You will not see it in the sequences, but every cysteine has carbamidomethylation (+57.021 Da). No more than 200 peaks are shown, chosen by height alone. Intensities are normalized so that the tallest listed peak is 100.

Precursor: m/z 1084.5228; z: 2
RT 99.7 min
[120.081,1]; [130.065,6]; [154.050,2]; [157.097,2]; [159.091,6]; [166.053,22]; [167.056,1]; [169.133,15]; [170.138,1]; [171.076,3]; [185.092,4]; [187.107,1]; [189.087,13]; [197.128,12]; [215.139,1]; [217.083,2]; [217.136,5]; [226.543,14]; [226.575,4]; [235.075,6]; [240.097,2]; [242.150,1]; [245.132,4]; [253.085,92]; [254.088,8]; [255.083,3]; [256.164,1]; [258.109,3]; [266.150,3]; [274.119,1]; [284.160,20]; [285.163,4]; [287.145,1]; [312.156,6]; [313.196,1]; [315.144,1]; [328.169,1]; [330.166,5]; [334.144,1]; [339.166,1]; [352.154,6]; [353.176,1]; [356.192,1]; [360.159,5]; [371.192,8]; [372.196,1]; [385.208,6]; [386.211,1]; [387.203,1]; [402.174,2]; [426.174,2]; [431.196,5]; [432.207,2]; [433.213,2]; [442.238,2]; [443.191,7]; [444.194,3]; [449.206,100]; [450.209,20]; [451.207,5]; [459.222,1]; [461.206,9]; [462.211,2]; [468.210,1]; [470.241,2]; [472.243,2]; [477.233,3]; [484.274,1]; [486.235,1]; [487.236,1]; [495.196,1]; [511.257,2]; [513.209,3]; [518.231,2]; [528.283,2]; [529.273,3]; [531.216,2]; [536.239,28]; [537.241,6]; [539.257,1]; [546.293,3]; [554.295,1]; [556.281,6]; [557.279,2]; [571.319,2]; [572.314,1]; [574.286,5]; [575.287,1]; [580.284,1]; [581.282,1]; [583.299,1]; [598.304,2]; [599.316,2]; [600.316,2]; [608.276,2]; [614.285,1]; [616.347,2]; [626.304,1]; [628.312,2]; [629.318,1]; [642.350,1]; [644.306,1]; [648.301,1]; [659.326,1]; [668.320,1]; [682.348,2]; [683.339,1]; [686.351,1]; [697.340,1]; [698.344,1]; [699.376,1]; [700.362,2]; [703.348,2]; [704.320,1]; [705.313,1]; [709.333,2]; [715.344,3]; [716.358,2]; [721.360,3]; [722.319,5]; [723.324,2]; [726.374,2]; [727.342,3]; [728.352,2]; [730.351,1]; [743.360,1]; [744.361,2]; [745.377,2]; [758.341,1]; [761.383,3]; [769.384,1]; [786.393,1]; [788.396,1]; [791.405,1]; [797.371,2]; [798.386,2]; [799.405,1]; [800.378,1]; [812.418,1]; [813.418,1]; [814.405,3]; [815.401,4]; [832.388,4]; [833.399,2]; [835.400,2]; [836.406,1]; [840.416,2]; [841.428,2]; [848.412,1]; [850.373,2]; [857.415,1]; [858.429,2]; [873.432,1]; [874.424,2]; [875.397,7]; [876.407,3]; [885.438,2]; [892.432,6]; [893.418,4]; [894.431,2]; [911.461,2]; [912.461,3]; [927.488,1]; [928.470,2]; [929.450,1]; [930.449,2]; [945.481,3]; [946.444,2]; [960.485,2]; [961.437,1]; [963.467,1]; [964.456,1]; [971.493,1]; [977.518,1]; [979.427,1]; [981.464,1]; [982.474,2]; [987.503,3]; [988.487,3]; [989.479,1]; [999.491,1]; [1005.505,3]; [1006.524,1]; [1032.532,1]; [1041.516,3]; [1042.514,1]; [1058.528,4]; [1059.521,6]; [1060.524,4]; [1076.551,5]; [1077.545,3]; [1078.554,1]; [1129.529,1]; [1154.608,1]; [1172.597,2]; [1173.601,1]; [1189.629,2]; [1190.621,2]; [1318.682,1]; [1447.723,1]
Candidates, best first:
- MIDTLFNGLAIEQWSPVSM[+15.9949], firm, 99%
Modified residues: oxidation on M19; Elemental formula: C97H150N22O30S2; Theoretical neutral mass: 2167.0330 Da; Mass error: -0.9 ppm; Share of listed intensity explained: 72%; Cleavages seen: 17 of 18; Precursor neutral mass: 2167.031 Da; Termini: one end was not made by the enzyme; Order not fixed by the main ion series: M1-I2
Interpreted peaks:
immonium F	120.081
internal-SP-CO	157.097
immonium W	159.091
y1	166.053
y1 13C	167.056
internal-PV-CO	169.133
internal-PV-CO 13C	170.138
internal-SP	185.092
internal-VS	187.107
y2-CH4SO	189.087
internal-PV	197.128
internal-TL	215.139
internal-DT	217.083
a2	217.136
y2-H2O	235.075
internal-EQ-H2O	240.097
internal-GLA	242.150
b2	245.132
y2	253.085
y2 13C	254.088
internal-EQ	258.109
internal-SPV-H2O	266.150
internal-WS	274.119
internal-SPV	284.160
internal-SPV 13C	285.163
internal-IDT-H2O	312.156
internal-QW	315.144
internal-IDT	330.166
y3-H2O	334.144
y3	352.154
internal-NGLA	356.192
b3	360.159
internal-IEQ	371.192
internal-IEQ 13C	372.196
y4-CH4SO	385.208
y4-CH4SO 13C	386.211
y4-H2O	431.196
a4	433.213
b4-H2O	443.191
b4-H2O 13C	444.194
y4	449.206
y4 13C	450.209
b4	461.206
b4 13C	462.211
internal-WSPV	470.241
y5-CH4SO	472.243
internal-DTLF	477.233
y5-H2O	518.231
internal-EQWS	531.216
y5	536.239
y5 13C	537.241
a5	546.293
b5-H2O	556.281
b5-H2O 13C	557.279
b5	574.286
b5 13C	575.287
b6-H2O	703.348
b6	721.360
y6	722.319
y6 13C	723.324
b7	835.400
b7 13C	836.406
y7	850.373
b8-NH3	875.397
b8-NH3 13C	876.407
b8	892.432
a9	977.518
y8	979.427
b9-H2O	987.503
b9-NH3	988.487
b9	1005.505
b10-H2O	1058.528
b10-NH3	1059.521
b10-NH3 13C	1060.524
b10	1076.551
b10 13C	1077.545
b10 13C2	1078.554
b11-NH3	1172.597
b11-NH3 13C	1173.601
b11	1189.629
b12	1318.682

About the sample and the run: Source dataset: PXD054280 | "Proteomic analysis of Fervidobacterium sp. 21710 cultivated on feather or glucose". Digested with trypsin. Instrument = Orbitrap Exploris 480.